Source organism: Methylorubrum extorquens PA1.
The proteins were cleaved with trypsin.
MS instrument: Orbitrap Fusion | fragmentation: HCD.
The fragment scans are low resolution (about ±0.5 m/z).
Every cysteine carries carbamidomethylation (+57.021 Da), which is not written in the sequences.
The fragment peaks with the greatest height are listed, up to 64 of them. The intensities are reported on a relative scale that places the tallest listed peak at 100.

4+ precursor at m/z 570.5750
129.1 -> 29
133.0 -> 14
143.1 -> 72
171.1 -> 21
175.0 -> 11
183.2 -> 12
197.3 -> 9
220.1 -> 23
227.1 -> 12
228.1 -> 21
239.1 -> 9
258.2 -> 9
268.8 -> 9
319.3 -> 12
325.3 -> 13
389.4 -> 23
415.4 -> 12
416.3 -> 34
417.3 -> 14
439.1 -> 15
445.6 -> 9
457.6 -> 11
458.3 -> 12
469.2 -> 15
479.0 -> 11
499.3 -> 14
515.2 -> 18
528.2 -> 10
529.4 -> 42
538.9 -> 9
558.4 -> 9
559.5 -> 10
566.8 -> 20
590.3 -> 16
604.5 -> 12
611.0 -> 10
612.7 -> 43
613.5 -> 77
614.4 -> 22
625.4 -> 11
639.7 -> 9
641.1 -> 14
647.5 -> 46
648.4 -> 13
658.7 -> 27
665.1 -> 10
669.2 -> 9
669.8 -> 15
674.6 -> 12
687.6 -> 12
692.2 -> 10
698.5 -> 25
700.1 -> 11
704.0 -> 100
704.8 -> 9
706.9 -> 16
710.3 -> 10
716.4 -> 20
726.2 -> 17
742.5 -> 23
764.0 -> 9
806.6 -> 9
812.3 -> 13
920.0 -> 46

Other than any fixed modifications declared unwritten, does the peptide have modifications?
No, there is none to report.

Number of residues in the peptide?
Residue count: 22.

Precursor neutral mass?
M = (m/z − 1.00728) × 4 = 2278.271 Da.

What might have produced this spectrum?
GLGLTPEKFLGPIGLKEPAGER
Confidence: 99%

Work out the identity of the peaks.
143.1 is a2, 171.1 is b2, 175.0 is y1, 228.1 is b3, 479.0 is y9 2+, 529.4 is y5, 612.7 is y12 2+, 613.5 is y17 3+, 647.5 is y18 3+, 669.2 is y13 2+, 704.0 is y20 3+, 742.5 is y14 2+, 806.6 is y15 2+, 920.0 is y17 2+

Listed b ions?
b2 and b3.

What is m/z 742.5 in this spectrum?
The annotation at m/z 742.5 is y14 2+, which stands for the last 14 residues (FLGPIGLKEPAGER), charge 2+.

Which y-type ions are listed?
y1, y5, y9, y12, y13, y14, y15, y17, y18 and y20.

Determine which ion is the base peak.
m/z 704.0 = y20 3+; the last 20 residues (GLTPEKFLGPIGLKEPAGER), charge 3+.